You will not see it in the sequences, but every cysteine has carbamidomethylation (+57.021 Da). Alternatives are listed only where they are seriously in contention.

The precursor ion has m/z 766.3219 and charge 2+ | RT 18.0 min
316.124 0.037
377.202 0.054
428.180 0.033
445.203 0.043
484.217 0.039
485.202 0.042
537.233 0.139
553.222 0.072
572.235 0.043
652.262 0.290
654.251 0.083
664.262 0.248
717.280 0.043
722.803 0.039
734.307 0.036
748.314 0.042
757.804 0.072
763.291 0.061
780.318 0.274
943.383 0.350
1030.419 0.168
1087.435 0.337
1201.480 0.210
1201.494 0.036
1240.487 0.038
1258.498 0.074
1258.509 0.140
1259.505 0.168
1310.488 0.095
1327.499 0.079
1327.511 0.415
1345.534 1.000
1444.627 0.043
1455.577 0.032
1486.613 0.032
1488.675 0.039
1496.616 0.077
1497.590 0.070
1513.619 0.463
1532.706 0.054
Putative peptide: SVSGNGSYQDCTEK, confident, 99%
Error: +2.3 ppm | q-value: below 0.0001 | Taxon: Chryseobacterium nematophagum | Measured neutral mass: 1530.629 Da | Order not shown by the fragments: T12-K14
Peak annotations:
316.124 0.037 int. SGNG
377.202 0.054 y3
428.180 0.033 b5-NH3
445.203 0.043 b5
484.217 0.039 b6-H2O
485.202 0.042 b6-NH3
537.233 0.139 y4
553.222 0.072 ?
572.235 0.043 b7-NH3
652.262 0.290 y5
654.251 0.083 ?
664.262 0.248 y12-H2O²⁺
717.280 0.043 ?
722.803 0.039 y13²⁺
734.307 0.036 b8-H2O
748.314 0.042 ?
757.804 0.072 precursor-NH3²⁺
763.291 0.061 y6-NH3
780.318 0.274 y6
943.383 0.350 y7
1030.419 0.168 y8
1087.435 0.337 y9
1201.480 0.210 y10
1201.494 0.036 ?
1240.487 0.038 y11-H2O
1258.498 0.074 y11
1258.509 0.140 ?
1259.505 0.168 ?
1310.488 0.095 ?
1327.499 0.079 ?
1327.511 0.415 y12-H2O
1345.534 1.000 y12
1444.627 0.043 ?
1455.577 0.032 ?
1486.613 0.032 ?
1488.675 0.039 ?
1496.616 0.077 ?
1497.590 0.070 ?
1513.619 0.463 ?
1532.706 0.054 ?

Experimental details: Organism of origin: Chryseobacterium nematophagum. The sample: material: culture supernatant (secreted proteins); genotype: wild type; time: overnight culture; extract: TCA precipitation. The proteins were cleaved with trypsin. Run on timsTOF HT.